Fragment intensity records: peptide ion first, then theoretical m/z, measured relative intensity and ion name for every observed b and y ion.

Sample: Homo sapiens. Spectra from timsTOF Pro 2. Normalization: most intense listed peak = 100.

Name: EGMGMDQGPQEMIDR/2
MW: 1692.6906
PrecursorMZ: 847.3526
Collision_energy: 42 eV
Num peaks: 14
375.133 37 b4
403.230 66 y3
506.174 7 b5
534.270 75 y4
663.313 44 y5
749.259 41 b7
806.281 8 b8
888.424 49 y7
945.446 100 y8
1073.504 42 y9
1188.531 7 y10
1291.475 54 b12
1376.593 31 y12
1404.559 32 b13

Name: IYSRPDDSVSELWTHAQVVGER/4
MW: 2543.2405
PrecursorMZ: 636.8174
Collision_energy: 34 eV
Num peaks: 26
277.155 39 b2
361.183 32 y3
448.241 48 y8++
460.251 32 y4
467.717 36 b8++
498.765 45 y9++
517.251 35 b9++
520.288 18 b4
559.320 38 y5
591.804 42 y10++
648.346 31 y11++
687.378 29 y6
712.868 47 y12++
732.367 25 b6
756.384 46 y13++
758.416 100 y7
805.918 35 y14++
825.394 5 b14++
847.394 25 b7
895.474 17 y8
906.947 41 y16++
934.427 21 b8
996.522 38 y9
1033.495 22 b9
1182.601 26 y10
1249.570 24 b11

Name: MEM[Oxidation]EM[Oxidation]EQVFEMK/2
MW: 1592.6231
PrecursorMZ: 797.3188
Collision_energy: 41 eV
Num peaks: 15
407.196 100 y3
408.126 46 b3
537.168 40 b4
554.264 42 y4
653.333 54 y5
684.204 31 b5
781.391 19 y6
813.246 32 b6
910.434 35 y7
941.305 30 b7
1040.373 54 b8
1057.469 25 y8
1186.512 72 y9
1333.547 33 y10
1462.590 19 y11

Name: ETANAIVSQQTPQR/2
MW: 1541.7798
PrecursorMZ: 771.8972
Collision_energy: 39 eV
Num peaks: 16
400.230 54 y3
416.178 32 b4
487.215 94 b5
501.278 48 y4
600.299 21 b6
629.337 81 y5
699.367 31 b7
757.395 42 y6
786.399 34 b8
844.427 95 y7
914.458 40 b9
943.496 100 y8
1056.580 41 y9
1127.617 36 y10
1143.564 30 b11
1241.660 33 y11

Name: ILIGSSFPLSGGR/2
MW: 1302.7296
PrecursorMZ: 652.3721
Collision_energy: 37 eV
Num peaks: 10
289.162 60 y3
376.194 57 y4
489.278 36 y5
586.331 77 y6
718.413 48 b7
733.399 43 y7
820.431 100 y8
907.463 39 y9
964.485 77 y10
1077.569 41 y11